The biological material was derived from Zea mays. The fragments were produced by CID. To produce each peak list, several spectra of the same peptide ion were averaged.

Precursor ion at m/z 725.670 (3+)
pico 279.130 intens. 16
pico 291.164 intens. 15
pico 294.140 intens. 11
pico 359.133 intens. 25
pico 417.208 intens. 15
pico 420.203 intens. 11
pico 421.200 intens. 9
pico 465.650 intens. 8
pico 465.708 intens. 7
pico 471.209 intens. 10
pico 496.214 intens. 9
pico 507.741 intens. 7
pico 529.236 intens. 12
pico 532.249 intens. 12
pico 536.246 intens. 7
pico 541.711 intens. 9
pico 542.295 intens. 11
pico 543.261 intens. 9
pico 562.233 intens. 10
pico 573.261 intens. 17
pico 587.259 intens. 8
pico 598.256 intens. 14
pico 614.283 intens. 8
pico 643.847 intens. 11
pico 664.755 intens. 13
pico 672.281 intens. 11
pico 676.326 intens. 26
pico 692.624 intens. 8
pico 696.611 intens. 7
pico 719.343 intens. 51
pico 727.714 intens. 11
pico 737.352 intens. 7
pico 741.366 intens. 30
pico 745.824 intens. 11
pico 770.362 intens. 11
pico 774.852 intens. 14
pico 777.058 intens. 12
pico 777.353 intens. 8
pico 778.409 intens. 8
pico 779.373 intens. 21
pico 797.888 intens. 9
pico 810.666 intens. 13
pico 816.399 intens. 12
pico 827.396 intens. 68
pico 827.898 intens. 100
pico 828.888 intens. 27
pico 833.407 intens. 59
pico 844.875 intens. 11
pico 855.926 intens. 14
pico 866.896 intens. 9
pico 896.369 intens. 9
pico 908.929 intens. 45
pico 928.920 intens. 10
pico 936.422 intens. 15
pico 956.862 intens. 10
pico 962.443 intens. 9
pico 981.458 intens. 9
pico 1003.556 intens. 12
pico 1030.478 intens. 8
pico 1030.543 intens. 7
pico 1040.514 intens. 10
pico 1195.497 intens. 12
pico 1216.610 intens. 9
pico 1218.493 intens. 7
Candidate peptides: {"DGWYPPGHGDIFPSLMNSGK": "90%"}
Mods: none
Calculated mass: 2173.9891 Da
Bonds covered: 8 of 19
Ions assigned:
y16++ 13C: 827.898
y16++: 827.396
y8: 833.407
y7-NH3: 719.343
y17++: 908.929
b3: 359.133
y3: 291.164
y8++: 417.208
b11++: 598.256
b11: 1195.497
y8-NH3: 816.399
y15-NH3++: 770.362
b10++: 541.711
internal-PSLMN: 543.261
y19++: 1030.478
y5: 536.246